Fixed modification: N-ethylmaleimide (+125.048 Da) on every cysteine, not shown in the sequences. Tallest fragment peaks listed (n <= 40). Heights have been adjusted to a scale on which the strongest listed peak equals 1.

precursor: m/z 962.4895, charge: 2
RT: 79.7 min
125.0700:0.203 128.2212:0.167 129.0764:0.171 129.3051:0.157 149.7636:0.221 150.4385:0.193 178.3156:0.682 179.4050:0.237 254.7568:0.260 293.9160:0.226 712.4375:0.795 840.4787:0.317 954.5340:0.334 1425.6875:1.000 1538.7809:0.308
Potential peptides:
#1 TVGGALGCWNQPIEVVR	highly likely
Formula: C85H134N24O25S; Theoretical neutral mass: 1922.9673 Da; Precursor error: -1.5 ppm; Explained intensity: 52%; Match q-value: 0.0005; Measured neutral mass: 1922.964 Da; Specificity: one end was not made by the enzyme; Stretches of unproven order: T1-A5, G7-W9, P12-R17
Matched peaks:
y6 712.4375
y7 840.4787
y8 954.5340
y11 1425.6875
y12 1538.7809

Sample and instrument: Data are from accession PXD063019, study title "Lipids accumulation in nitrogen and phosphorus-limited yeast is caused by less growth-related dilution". Species listed for the study: Yarrowia lipolytica and Rhodotorula toruloides. Sample details: strain: IFO0880; material: cells; method: label-free data-dependent acquisition, Orbitrap Fusion Lumos. The protease used was trypsin. These are HCD spectra.